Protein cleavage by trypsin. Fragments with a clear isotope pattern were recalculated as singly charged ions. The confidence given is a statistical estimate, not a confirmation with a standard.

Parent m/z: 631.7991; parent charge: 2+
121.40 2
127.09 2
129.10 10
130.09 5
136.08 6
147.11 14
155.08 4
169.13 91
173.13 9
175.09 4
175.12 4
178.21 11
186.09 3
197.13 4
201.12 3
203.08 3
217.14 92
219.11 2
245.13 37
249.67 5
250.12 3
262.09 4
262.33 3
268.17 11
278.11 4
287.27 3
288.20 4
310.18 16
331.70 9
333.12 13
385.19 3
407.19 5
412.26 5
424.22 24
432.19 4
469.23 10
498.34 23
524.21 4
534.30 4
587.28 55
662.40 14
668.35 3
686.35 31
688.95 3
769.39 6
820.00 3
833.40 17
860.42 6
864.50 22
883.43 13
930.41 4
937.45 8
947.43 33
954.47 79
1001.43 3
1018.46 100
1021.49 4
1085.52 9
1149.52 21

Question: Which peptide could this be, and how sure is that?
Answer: LMANM(+15.99)VYNYK, probability 99%

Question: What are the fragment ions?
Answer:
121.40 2 ?
127.09 2 ?
129.10 10 y1-H2O
130.09 5 y1-NH3
136.08 6 imm Y
147.11 14 y1
155.08 4 ?
169.13 91 ?
173.13 9 ?
175.09 4 int(MA-CO)
175.12 4 ?
178.21 11 ?
186.09 3 int(AN)
197.13 4 ?
201.12 3 ?
203.08 3 int(MA)
217.14 92 a2
219.11 2 ?
245.13 37 b2
249.67 5 ?
250.12 3 int(YN-CO)
262.09 4 int(NM(+15.99))
262.33 3 ?
268.17 11 ?
278.11 4 int(YN)
287.27 3 ?
288.20 4 ?
310.18 16 y2
331.70 9 ?
333.12 13 int(ANM(+15.99))
385.19 3 ?
407.19 5 y3-NH3
412.26 5 ?
424.22 24 y3
432.19 4 int(ANM(+15.99)V)
469.23 10 ?
498.34 23 ?
524.21 4 int(NM(+15.99)VY)
534.30 4 ?
587.28 55 y4
662.40 14 ?
668.35 3 ?
686.35 31 y5
688.95 3 ?
769.39 6 ?
820.00 3 ?
833.40 17 y6
860.42 6 ?
864.50 22 ?
883.43 13 y7-CH4SO
930.41 4 y7-NH3
937.45 8 ?
947.43 33 y7
954.47 79 y8-CH4SO
1001.43 3 y8-NH3
1018.46 100 y8
1021.49 4 ?
1085.52 9 ?
1149.52 21 y9

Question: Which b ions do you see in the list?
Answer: b2.

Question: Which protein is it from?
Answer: Proteasome subunit beta (LOC118277502, A0A2H1W5W8, Spodoptera frugiperda), residues 155 to 164; the same sequence is also encoded elsewhere (other genes: 1).

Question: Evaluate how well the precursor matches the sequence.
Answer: By calculation the m/z is 631.7990, which means an error of +0.1 ppm.